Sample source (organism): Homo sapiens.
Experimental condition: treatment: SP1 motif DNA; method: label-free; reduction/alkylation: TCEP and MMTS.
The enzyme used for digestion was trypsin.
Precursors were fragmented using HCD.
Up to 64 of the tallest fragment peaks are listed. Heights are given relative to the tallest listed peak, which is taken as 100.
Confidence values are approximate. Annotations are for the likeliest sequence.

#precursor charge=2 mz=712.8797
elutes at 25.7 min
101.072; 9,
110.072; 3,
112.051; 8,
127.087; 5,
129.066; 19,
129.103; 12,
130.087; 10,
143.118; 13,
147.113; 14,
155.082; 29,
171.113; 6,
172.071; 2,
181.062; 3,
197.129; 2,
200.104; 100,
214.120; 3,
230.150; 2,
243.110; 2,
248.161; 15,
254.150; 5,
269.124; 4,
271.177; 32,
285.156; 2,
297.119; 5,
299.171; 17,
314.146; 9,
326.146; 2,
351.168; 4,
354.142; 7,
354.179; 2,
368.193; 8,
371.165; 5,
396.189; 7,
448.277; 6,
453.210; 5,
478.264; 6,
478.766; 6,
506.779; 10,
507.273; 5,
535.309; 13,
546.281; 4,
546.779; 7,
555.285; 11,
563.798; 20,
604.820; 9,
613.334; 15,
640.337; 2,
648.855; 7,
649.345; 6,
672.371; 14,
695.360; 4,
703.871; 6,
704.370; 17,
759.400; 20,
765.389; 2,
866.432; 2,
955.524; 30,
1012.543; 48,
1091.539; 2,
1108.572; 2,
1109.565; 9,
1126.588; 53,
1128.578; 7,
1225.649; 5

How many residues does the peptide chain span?
Its length is 15 residues.

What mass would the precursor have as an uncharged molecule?
The m/z less the proton mass (1.00728), all multiplied by 2, is 1423.745 Da.

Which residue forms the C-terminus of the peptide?
That is lysine (K).

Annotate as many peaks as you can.
a2 at 101.072, Imm-H at 110.072, int. GP-CO at 127.087, b2 at 129.066, y1-H2O at 129.103, y1-NH3 at 130.087, int. AV-CO at 143.118, y1 at 147.113, int. GP at 155.082, int. AV at 171.113, int. NG at 172.071, int. PV at 197.129, b3 at 200.104, int. VN at 214.120, y2-H2O at 230.150, y2 at 248.161, int. GPV at 254.150, int. NGP at 269.124, a4 at 271.177, int. AVN at 285.156, b4 at 299.171, int. VNGP at 368.193, b5-NH3 at 396.189, y4 at 448.277, b6-NH3 at 453.210, y9++ at 478.264, y9++ M+1 at 478.766, y10++ at 506.779, y5 at 535.309, y11-NH3++ at 555.285, y11++ at 563.798, y12-NH3++ at 604.820, y12++ at 613.334, y13-NH3++ at 640.337, y13++ at 648.855, y6 at 672.371, parent-H2O++ at 703.871, parent-NH3++ at 704.370, y7 at 759.400, y9 at 955.524, y10 at 1012.543, y11-H2O at 1108.572, y11-NH3 at 1109.565, y11 at 1126.588, y12 at 1225.649

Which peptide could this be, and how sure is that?
GAAVNGPVSHSSLTK [high]

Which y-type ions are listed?
y1, y2, y4, y5, y6, y7, y9, y10, y11, y12 and y13.

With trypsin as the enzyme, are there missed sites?
No, none.

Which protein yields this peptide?
Zinc finger protein 644 (ZNF644, Q9H582), residues 113 to 127.